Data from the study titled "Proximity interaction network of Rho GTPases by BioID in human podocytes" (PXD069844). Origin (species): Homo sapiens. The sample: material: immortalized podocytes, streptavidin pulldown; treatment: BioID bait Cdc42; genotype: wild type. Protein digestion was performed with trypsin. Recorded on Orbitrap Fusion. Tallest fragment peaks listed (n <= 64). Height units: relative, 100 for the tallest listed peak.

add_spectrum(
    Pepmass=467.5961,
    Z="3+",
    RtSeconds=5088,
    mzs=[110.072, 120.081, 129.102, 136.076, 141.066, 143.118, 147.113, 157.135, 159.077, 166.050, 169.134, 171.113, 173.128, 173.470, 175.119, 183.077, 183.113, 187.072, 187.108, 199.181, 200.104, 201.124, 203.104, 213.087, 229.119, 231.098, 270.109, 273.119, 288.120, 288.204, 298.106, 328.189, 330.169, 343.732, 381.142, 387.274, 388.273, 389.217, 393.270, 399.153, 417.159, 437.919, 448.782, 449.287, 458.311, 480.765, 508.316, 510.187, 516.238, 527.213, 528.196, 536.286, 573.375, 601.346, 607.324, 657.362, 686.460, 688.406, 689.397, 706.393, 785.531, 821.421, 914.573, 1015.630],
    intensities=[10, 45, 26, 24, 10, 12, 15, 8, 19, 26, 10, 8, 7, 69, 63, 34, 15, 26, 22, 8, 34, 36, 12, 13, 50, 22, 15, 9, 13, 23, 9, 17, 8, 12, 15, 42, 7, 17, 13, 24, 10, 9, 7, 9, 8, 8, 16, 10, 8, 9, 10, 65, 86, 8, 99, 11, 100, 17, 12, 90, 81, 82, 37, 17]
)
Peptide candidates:
* AQGETEVLK(+58.01)VIR, favoured
Neutral mass: 1399.766 Da
Fragment annotation:
175.119 y1
183.077 b2-NH3
200.104 b2
270.109 internal GET-H2O
288.120 internal GET
288.204 y2
330.169 internal TEV
343.732 y5(2+)
387.274 y3
393.270 y6(2+)
448.782 y7-H2O(2+)
508.316 y8(2+)
573.375 y4
601.346 y10(2+)
686.460 y5
785.531 y6
914.573 y7
1015.630 y8